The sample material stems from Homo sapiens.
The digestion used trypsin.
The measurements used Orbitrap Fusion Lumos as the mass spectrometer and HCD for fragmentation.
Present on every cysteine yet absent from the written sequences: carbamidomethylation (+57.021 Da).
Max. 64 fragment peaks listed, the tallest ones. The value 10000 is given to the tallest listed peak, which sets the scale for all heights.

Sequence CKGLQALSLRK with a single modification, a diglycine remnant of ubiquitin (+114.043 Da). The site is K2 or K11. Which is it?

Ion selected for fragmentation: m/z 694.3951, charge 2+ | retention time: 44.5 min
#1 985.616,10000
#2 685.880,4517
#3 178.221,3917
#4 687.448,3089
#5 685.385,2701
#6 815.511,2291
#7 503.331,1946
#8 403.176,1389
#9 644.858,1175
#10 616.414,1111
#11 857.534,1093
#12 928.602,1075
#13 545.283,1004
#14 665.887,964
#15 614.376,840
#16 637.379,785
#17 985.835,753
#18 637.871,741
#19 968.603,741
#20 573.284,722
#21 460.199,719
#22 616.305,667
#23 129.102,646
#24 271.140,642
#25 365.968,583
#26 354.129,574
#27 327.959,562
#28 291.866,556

CK(gg)GLQALSLRK, modified at K2. What is seen for y6 at 687.448, y7 at 815.511 and y9 at 985.616 fits K2 and does not fit K11.

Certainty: 0.99
Peak annotations: 503.33 y4; 616.41 y5; 687.45 y6; 815.51 y7; 928.60 y8; 985.62 y9; 614.38 y10 2+; 403.18 b2; 460.20 b3; 573.28 b4; 129.10 y1-H2O; 685.39 parent-H2O 2+; 685.88 parent-NH3 2+